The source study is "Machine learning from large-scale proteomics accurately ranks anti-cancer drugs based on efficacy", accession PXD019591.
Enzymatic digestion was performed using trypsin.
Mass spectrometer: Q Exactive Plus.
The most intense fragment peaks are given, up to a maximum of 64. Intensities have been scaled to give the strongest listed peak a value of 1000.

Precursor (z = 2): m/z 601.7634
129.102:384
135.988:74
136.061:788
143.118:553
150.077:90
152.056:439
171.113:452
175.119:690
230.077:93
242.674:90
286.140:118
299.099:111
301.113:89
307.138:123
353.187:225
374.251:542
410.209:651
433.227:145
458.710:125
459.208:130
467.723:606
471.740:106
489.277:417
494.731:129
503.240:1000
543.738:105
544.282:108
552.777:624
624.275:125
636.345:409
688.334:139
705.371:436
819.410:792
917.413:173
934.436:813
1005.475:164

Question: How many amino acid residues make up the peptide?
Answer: The peptide has 10 residues.

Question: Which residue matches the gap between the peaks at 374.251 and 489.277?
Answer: With a residue mass of 115.027, aspartate (D) matches the gap of 115.026.

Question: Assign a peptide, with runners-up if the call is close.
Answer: VADNS[+79.9663]FDAKR, 0.99

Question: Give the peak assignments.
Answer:
  175.119 y1
  374.251 y3
  489.277 y4
  636.345 y5
  171.113 b2
  286.140 b3
  705.371 y6-H3PO4
  353.187 y6-H3PO4²⁺
  819.410 y7-H3PO4
  410.209 y7-H3PO4²⁺
  934.436 y8-H3PO4
  467.723 y8-H3PO4²⁺
  1005.475 y9-H3PO4
  503.240 y9-H3PO4²⁺
  143.118 a2
  552.777 parent-H3PO4²⁺
  230.077 int(DN)
  301.113 int(ADN)

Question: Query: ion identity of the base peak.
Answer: m/z 503.240: y9-H3PO4²⁺, the last 9 residues (ADNSFDAKR), charge 2+ after loss of phosphoric acid.

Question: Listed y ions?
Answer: y1, y3, y4 and y5.

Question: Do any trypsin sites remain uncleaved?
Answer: Count: 1. Location: after K9.

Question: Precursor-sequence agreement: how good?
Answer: Against the calculated m/z of 601.7637, the error is -0.5 ppm.